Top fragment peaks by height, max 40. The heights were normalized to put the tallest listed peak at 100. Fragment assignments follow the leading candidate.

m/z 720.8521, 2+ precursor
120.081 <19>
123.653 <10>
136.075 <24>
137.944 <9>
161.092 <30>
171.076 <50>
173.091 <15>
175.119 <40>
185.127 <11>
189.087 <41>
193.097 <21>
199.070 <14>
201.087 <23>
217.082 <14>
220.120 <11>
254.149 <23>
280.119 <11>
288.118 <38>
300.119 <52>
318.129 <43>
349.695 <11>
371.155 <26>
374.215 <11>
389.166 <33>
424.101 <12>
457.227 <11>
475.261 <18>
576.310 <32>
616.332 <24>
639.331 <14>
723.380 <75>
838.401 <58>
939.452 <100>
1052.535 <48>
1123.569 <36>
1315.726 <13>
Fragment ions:
175.119,y1
374.215,y3
475.261,y4
576.310,y5
723.380,y6
838.401,y7
939.452,y8
1052.535,y9
1123.569,y10
189.087,b2
318.129,b3
389.166,b4
171.076,b2-H2O
300.119,b3-H2O
371.155,b4-H2O
161.092,a2
173.091,TA internal
185.127,AL internal
199.070,SE-H2O internal
201.087,EA internal
217.082,SE internal
288.118,SEA internal
120.081,immonium F
Candidate: TSEALTDFTTAQR, 99%
Mods: none; Elemental formula: C60H97N17O24; Matched intensity: 81%; Bond coverage: 10 of 12; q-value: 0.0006; Protein: Uncharacterized protein (PTSG_04301, F2U764); Position in protein: 394-406; Organism: Salpingoeca rosetta; Observed mass: 1439.690 Da; Residues the ladder does not order: T1-S2, A11-Q12

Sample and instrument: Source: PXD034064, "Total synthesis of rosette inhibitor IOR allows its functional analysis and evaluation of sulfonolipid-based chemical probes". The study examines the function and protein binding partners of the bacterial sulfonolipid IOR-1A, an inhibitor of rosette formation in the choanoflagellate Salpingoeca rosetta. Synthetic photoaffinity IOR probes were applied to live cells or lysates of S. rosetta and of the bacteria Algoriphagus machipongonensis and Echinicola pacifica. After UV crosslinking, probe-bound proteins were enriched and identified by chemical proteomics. Peptides were produced with trypsin as the protease.